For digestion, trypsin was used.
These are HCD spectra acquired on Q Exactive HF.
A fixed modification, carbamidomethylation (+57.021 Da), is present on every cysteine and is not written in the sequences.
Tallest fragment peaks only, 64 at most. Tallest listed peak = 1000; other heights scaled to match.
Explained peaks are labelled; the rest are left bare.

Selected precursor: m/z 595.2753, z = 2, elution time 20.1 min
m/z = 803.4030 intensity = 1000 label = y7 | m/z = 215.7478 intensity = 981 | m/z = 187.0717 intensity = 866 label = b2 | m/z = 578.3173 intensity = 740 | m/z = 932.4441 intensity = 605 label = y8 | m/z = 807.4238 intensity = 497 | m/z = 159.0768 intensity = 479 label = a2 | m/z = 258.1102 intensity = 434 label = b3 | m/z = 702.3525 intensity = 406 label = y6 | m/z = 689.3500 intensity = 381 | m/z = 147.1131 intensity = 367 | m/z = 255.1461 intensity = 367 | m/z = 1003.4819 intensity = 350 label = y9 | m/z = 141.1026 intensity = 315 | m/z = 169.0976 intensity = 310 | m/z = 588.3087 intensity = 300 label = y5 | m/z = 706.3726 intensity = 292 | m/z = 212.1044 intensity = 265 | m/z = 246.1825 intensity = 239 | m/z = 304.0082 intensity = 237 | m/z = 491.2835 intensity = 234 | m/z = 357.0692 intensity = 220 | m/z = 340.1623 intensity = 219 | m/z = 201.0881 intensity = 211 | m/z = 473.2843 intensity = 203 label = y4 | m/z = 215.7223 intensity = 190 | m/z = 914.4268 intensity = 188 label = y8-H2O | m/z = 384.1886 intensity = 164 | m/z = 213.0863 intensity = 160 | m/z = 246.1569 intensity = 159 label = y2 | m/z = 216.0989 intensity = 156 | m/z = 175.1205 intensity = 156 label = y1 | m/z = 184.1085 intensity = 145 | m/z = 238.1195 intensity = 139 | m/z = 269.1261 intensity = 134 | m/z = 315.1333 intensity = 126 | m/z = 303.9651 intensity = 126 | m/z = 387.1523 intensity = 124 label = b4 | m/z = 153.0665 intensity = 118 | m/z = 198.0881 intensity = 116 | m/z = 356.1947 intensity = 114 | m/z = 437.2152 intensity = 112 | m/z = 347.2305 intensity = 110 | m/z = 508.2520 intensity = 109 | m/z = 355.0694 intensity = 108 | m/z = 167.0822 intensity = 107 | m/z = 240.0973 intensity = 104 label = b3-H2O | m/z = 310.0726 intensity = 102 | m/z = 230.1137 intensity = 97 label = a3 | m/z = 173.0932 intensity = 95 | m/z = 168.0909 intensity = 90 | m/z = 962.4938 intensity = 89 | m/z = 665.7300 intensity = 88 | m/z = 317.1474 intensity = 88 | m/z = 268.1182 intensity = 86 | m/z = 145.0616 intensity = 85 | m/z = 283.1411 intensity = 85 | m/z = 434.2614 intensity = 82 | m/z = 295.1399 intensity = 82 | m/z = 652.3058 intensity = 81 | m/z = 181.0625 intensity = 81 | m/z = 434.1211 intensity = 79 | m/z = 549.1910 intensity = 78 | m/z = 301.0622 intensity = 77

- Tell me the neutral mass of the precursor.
  Applying (m/z − 1.00728) × 2 yields 1188.536 Da.

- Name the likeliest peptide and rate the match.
  1) DAAETNDNIAR: 0.99